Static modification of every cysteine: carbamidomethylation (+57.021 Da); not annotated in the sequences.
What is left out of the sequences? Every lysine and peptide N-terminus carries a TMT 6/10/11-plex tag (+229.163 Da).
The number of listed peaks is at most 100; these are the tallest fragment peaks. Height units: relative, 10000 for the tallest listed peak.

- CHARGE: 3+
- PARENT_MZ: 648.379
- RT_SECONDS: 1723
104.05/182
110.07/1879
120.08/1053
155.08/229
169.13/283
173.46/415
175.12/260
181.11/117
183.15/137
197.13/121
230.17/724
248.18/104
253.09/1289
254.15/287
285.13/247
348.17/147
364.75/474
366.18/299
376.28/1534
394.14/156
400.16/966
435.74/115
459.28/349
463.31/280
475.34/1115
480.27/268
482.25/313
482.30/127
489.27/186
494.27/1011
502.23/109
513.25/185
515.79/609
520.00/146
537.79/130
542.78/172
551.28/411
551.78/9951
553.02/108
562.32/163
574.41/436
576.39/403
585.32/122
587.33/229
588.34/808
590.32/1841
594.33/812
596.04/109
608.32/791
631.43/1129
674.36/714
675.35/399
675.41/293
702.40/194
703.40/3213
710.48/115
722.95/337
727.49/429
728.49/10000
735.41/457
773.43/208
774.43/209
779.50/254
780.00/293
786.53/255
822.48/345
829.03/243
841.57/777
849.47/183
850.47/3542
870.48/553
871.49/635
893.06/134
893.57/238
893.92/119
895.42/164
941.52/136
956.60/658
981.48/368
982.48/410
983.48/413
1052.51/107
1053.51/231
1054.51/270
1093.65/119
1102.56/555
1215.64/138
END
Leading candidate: GTAMIFHDIPGVVK (prob. 99%)
Modifications: only the fixed ones
Elemental formula: C84[13C]8H149N19[15N]2O22S
Calculated mass: 1942.1116 Da
Explained intensity: 75%
Bonds covered: 11 of 13
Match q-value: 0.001
Organism: Homo sapiens
Peak labels: {"immonium M": 104.05, "immonium H": 110.07, "immonium F": 120.08, "internal PG": 155.08, "whole tag": 230.17, "internal HD": 253.09, "internal PGV": 254.15, "internal FH": 285.13, "y5 2+": 364.75, "internal HDI": 366.18, "y1": 376.28, "internal FHD": 400.16, "b3": 459.28, "y2": 475.34, "b7 2+": 494.27, "internal IFHD": 513.25, "b8-H2O 2+": 542.78, "b8 2+": 551.78, "a4": 562.32, "y3": 574.41, "b4": 590.32, "b9 2+": 608.32, "y4": 631.43, "a5": 675.41, "b5": 703.40, "y5": 728.49, "a6": 822.48, "y6": 841.57, "b6": 850.47, "y7": 956.60, "y8": 1093.65, "b8": 1102.56, "b9": 1215.64}

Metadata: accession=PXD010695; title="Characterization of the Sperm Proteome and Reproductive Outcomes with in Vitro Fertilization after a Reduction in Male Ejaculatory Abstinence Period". Source species: Homo sapiens. Sample conditions: material: sperm from semen; clinical group: normal. The proteins had been digested by trypsin. Fragmentation by HCD; spectra measured on Orbitrap Fusion.